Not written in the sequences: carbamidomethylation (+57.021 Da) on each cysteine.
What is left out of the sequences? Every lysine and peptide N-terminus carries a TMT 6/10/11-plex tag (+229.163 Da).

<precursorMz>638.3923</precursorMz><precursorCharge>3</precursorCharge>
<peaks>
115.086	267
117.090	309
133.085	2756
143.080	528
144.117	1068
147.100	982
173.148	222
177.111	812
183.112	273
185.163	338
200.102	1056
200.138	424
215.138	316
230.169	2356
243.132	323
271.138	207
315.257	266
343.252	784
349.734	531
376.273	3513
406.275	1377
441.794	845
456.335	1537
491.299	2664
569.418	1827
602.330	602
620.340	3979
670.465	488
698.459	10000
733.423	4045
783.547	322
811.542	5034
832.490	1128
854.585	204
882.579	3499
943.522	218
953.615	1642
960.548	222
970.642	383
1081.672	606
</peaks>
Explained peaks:
y1	376.273
y2	491.299
y3	620.340
y4	733.423
y5	832.490
y6	960.548
b1	343.252
b2	456.335
b3	569.418
b4	698.459
b5	811.542
b6	882.579
b7	953.615
b8	1081.672
y3-H2O	602.330
y6-NH3	943.522
a1	315.257
a4	670.465
a5	783.547
a6	854.585
int AA-CO	115.086
int AA	143.080
int AQ	200.102
int LE-CO	215.138
int LE	243.132
int AAQ	271.138
intact tag	230.169
Top candidate: LILELAAQVLEDK (prob. 99%)
Elemental formula: C82[13C]8H155N17[15N]2O25
Calculated mass: 1912.1651 Da
Precursor error: -5.2 ppm
Bonds covered: 12 of 12
Cleavage: one end was not made by the enzyme
Residues whose order the peaks leave open: none

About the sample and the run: Digestion: trypsin. Frag. method: HCD.